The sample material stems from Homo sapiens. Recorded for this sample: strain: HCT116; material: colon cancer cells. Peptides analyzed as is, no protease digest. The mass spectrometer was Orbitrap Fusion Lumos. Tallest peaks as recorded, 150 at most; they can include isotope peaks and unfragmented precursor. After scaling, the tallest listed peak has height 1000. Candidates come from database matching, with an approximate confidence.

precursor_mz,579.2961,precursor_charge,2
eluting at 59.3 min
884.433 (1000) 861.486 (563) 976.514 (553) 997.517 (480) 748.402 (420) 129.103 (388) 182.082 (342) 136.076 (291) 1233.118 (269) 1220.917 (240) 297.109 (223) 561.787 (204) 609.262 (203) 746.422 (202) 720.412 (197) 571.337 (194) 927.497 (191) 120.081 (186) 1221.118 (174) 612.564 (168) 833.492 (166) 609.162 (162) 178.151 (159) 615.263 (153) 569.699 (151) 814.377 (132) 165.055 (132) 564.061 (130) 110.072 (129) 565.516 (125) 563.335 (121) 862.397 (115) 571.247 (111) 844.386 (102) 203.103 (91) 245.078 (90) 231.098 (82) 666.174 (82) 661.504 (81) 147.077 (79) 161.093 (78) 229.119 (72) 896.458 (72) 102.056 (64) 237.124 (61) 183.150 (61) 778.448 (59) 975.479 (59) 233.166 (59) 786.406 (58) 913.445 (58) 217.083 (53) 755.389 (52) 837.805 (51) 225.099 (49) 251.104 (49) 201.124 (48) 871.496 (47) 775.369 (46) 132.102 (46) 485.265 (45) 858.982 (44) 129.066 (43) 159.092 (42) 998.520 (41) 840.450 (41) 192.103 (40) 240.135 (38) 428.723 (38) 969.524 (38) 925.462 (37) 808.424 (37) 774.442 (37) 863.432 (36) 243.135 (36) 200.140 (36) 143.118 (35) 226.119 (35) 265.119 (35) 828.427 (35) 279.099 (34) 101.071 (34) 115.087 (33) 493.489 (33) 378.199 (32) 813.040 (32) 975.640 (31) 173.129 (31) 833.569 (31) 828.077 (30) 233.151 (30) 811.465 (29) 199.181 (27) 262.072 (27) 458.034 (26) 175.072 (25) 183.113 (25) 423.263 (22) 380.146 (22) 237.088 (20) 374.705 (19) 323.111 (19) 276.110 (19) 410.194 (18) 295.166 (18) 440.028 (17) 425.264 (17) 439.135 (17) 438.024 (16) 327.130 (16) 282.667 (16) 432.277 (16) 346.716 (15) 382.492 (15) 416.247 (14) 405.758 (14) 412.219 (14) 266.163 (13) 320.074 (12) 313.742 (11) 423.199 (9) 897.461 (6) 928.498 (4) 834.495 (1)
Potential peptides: {"TEVRYVIDY": 0.99}
Mods: none | Chemical formula: C53H80N12O17 | Calculated mass: 1156.5764 Da | Intensity explained: 28% | Backbone bonds with an ion: 5 of 8 | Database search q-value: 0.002 | Protein: Holocytochrome c-type synthase (HCCS, P53701) | Protein's organism: Homo sapiens | Order taken from the database: T1-E2, R4-V6
Peak annotations: 102.056 imm E, 136.076 imm Y, 182.082 y1, 203.103 a2, 231.098 b2, 279.099 y2-18, 297.109 y2, 374.705 b6^2+, 410.194 y3, 720.412 a6, 748.402 b6, 828.427 y6, 833.492 a7, 834.495 a7 iso1, 861.486 b7, 927.497 y7, 928.498 y7 iso1, 976.514 b8